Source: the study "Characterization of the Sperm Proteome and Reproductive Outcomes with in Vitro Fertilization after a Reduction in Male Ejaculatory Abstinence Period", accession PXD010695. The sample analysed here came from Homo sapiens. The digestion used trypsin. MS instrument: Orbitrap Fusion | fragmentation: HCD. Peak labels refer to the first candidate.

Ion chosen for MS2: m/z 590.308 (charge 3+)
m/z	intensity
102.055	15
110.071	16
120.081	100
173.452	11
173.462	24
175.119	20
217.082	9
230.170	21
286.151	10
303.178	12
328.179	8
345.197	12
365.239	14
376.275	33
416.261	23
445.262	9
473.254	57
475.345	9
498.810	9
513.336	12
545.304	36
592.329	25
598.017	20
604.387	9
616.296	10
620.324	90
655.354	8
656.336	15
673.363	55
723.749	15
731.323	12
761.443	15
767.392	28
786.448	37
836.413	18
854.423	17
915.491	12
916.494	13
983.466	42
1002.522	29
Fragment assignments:
ion	m/z
y1	175.119
y2	303.178
y3	416.261
y4	545.304
y5	673.363
y6	786.448
y7	915.491
y8	1002.522
b1	345.197
b2	473.254
b3	620.324
b4	767.392
b5	854.423
b6	983.466
y2-NH3	286.151
y5-H2O	655.354
y5-NH3	656.336
y5-H2O(2+)	328.179
b5-H2O	836.413
a2	445.262
a3	592.329
SE internal	217.082
immonium E	102.055
immonium F	120.081
intact tag	230.170
y7 13C	916.494
Best candidate: [+229.1629]-DQFFSELQEIQR (99%)
Intensity explained: 78% | Bonds covered: 11 of 11 | From protein: Translin-associated factor X-interacting protein 1 (TSNAXIP1, Q2TAA8) | Location: 304-315 | Measured neutral mass: 1767.902 Da | Residues the ladder does not order: none